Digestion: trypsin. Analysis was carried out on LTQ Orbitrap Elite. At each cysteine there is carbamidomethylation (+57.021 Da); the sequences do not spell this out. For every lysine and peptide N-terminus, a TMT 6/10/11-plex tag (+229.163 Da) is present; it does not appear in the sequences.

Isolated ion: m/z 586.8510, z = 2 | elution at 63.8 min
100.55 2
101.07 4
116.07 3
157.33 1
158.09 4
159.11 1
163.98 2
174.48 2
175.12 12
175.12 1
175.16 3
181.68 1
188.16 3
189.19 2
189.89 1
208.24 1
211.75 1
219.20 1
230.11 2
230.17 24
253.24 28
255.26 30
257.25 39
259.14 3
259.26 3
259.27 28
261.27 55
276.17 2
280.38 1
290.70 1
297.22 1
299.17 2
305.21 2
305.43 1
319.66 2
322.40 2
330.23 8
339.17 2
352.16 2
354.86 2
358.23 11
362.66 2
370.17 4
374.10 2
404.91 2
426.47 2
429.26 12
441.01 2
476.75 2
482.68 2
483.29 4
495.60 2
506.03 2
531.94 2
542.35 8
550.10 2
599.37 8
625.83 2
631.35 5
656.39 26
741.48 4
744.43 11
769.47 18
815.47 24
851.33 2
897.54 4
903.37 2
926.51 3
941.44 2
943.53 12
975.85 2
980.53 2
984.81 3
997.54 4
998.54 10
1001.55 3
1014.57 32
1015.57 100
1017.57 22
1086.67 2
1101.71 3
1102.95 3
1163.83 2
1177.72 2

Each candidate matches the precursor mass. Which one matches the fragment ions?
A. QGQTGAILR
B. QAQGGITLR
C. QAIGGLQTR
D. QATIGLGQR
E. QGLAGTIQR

C, namely QAIGGLQTR. Looking at matched b and y ions, we get 3 for A, 5 for B, 12 for C, 5 for D and 5 for E.

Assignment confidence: 99%
Peak labels: 101.07 (Imm-Q), 158.09 (y1-NH3), 175.12 (y1), 230.17 (tag ion), 259.14 (y2-NH3), 276.17 (y2), 299.17 (int(GLQ)), 330.23 (a1), 358.23 (b1), 429.26 (b2), 542.35 (b3), 599.37 (b4), 631.35 (y6), 656.39 (b5), 741.48 (a6), 744.43 (y7), 769.47 (b6), 815.47 (y8), 897.54 (b7)